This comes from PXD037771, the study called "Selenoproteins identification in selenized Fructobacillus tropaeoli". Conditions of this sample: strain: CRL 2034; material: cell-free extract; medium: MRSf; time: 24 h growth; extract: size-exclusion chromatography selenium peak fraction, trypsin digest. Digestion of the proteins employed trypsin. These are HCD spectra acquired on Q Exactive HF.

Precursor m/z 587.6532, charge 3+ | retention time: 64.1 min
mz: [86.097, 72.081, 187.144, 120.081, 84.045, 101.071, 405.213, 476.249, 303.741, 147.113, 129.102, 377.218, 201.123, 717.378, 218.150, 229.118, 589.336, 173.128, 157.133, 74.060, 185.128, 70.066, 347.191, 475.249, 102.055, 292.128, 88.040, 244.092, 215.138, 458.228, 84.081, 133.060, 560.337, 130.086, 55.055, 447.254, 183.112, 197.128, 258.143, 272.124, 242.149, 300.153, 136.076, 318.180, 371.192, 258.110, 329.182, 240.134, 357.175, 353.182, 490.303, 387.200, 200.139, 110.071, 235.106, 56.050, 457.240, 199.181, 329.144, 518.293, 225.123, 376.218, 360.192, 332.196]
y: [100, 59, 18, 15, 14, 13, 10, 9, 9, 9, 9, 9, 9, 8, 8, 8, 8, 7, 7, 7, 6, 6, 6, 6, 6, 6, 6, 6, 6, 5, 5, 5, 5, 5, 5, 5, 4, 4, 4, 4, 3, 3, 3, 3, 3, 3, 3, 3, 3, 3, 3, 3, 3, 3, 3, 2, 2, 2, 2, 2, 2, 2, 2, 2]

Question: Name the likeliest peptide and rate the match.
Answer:
#1 LSGFIALDQVEIQEAK, firm

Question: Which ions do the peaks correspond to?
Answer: V immonium = 72.081; y1++ = 74.060; E-H2O immonium = 84.045; K-NH3 immonium = 84.081; L/I immonium = 86.097; D immonium = 88.040; Q immonium = 101.071; E immonium = 102.055; F immonium = 120.081; y1-H2O = 129.102; y1-NH3 = 130.086; y1 = 147.113; internal IA-CO = 157.133; a2 = 173.128; b2-H2O = 183.112; internal IA = 185.128; y2-H2O = 200.139; b2 = 201.123; y2 = 218.150; internal LD = 229.118; b3-H2O = 240.134; internal IQ = 242.149; internal DQ = 244.092; internal QE = 258.110; b3 = 258.143; internal SGF = 292.128; internal ALD = 300.153; internal GFI = 318.180; internal QEA = 329.144; y3-H2O = 329.182; internal FIA = 332.196; y3 = 347.191; internal EIQ-H2O = 353.182; internal LDQ = 357.175; internal EIQ = 371.192; a4 = 377.218; b4-H2O = 387.200; b4 = 405.213; y4-H2O = 457.240; y4-NH3 = 458.228; y4 = 475.249; a5 = 490.303; b5 = 518.293; b6 = 589.336; y6 = 717.378

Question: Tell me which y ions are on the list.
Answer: y1, y2, y3, y4 and y6.

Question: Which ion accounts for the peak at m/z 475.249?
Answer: m/z 475.249 is assigned as y4, that is, the last 4 residues (QEAK), charge 1+.